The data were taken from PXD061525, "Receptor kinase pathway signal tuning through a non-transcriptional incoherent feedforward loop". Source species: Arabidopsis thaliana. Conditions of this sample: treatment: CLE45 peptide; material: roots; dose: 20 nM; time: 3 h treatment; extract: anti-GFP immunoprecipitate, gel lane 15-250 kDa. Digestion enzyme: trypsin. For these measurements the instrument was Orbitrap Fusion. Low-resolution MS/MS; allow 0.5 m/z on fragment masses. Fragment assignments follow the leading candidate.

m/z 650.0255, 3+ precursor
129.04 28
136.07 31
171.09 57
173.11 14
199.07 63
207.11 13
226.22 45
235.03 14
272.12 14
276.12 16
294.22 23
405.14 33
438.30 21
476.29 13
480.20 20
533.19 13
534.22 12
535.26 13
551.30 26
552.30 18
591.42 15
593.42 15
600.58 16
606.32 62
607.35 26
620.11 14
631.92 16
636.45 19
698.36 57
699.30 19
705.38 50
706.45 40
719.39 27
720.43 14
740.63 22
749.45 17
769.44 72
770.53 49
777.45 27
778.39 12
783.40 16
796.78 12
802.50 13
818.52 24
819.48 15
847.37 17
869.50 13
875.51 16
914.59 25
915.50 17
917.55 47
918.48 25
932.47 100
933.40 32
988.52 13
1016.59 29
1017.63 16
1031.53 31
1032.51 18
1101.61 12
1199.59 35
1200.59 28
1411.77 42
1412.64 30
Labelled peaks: 294.22 y2+ +FK | 551.30 y4+ +QE | 698.36 y5+ +F | 769.44 y6+ +A | 932.47 y7+ +Y | 1031.53 y8+ +V | 1199.59 y10+ +PA | 600.58 y10++ | 1411.77 y12+ +PD | 875.51 y15++ +IPK | 199.07 b2+ +VV | 749.45 b7+ | 917.55 b9+ +PA | 1016.59 b10+ +V | 129.04 y1-H2O+ | 533.19 y4-H2O+ | 591.42 y10-H2O++ | 171.09 a2+ | 276.12 y4++ or y2-H2O+ | 136.07 immonium Y | 699.30 y5+ isotope | 918.48 b9+ isotope | 933.40 y7+ isotope | 1017.63 b10+ isotope | 1032.51 y8+ isotope | 1200.59 y10+ isotope | 1412.64 y12+ isotope
Top candidate: VVIPKPDPAVYAFQEFK, 99%
Mods: none
Intensity explained: 53%
Bonds covered: 9 of 16
Precursor neutral mass: 1947.055 Da
Residues whose order the peaks leave open: I3-K5, P6-D7, P8-A9, Q14-E15, F16-K17